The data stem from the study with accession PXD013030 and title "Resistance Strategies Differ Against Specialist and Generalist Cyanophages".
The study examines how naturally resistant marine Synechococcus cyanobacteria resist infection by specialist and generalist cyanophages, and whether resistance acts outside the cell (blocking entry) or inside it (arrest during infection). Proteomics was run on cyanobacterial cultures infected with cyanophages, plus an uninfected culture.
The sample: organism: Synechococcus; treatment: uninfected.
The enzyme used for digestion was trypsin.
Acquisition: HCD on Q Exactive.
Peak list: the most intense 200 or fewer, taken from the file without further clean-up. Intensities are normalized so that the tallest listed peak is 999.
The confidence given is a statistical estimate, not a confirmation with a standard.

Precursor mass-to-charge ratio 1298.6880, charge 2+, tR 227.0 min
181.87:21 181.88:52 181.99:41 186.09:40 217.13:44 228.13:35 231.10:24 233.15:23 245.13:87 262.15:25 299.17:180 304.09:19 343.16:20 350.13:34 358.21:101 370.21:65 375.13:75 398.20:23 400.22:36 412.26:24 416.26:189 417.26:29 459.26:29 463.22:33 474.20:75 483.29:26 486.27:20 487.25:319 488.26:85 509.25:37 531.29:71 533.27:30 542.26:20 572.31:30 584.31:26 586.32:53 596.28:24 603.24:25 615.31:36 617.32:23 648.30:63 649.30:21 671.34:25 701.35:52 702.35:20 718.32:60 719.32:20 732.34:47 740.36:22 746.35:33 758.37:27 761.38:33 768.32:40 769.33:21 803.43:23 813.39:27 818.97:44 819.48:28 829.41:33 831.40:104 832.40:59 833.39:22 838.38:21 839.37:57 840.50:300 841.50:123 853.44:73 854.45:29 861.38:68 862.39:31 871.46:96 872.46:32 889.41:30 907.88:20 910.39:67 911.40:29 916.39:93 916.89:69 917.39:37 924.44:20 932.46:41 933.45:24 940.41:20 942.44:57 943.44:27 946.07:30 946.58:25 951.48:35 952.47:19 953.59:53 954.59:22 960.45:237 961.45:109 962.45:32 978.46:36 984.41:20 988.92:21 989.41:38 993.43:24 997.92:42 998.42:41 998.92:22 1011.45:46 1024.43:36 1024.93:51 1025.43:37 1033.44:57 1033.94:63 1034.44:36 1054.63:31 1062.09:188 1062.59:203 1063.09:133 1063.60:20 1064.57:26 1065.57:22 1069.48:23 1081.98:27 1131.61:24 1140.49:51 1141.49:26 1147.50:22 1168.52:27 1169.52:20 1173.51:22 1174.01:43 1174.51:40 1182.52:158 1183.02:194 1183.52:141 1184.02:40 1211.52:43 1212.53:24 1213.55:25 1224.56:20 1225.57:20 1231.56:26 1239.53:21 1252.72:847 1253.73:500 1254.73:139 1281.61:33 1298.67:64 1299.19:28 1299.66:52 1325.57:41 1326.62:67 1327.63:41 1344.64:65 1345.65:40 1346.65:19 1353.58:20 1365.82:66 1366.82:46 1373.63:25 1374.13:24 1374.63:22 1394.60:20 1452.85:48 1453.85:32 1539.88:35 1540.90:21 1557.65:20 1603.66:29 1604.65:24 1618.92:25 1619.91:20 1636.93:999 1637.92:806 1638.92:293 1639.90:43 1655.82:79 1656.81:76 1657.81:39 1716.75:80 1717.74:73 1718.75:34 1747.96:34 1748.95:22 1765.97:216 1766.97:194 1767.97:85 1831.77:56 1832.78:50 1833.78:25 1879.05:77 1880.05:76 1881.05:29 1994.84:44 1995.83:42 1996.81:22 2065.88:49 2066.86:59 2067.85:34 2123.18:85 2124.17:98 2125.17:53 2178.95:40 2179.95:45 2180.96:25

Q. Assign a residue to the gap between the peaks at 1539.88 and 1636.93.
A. The match is proline (P): gap 97.05, residue mass 97.05.

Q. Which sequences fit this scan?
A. VDMGAPFLEPSSIPTTLPLVDGLAR (prob. 99%)

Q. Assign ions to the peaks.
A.
ion	m/z
PF-28 internal	217.13
PF internal	245.13
DMG internal	304.09
PFL internal	358.21
DMGA internal	375.13
y4	416.26
y4 M+1	417.26
b5	474.20
PFLE internal	487.25
PFLE internal M+1	488.26
y5	531.29
PFLEP internal	584.31
PFLEPS internal	671.34
b7	718.32
b7 M+1	719.32
b8-18	813.39
y16(2+)	818.97
b8	831.40
b8 M+1	832.40
y8	840.50
y8 M+1	841.50
a9	932.46
a9 M+1	933.45
b9-18	942.44
b9-18 M+1	943.44
y9	953.59
y9 M+1	954.59
b9	960.45
b9 M+1	961.45
b9 M+2	962.45
y10	1054.63
y20(2+)	1062.09
y20(2+) M+1	1062.59
y20(2+) M+2	1063.09
y20(2+) M+3	1063.60
b12-18	1213.55
b12	1231.56
y12	1252.72
y12 M+1	1253.73
y12 M+2	1254.73
b13-18	1326.62
b13-18 M+1	1327.63
b13	1344.64
b13 M+1	1345.65
b13 M+2	1346.65
y13	1365.82
y13 M+1	1366.82
y14	1452.85
y14 M+1	1453.85
y15	1539.88
y16-18	1618.92
y16-18 M+1	1619.91
y16	1636.93
y16 M+1	1637.92
y16 M+2	1638.92
y17-18	1747.96
y17-18 M+1	1748.95
y17	1765.97
y17 M+1	1766.97
y17 M+2	1767.97
y18	1879.05
y18 M+1	1880.05
y18 M+2	1881.05
y20	2123.18
y20 M+1	2124.17
y20 M+2	2125.17

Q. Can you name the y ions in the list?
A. y4, y5, y8, y9, y10, y12, y13, y14, y15, y16, y17, y18 and y20.

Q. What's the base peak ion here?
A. The ion observed at m/z 1636.93 is y16. It represents the last 16 residues (PSSIPTTLPLVDGLAR), charge 1+.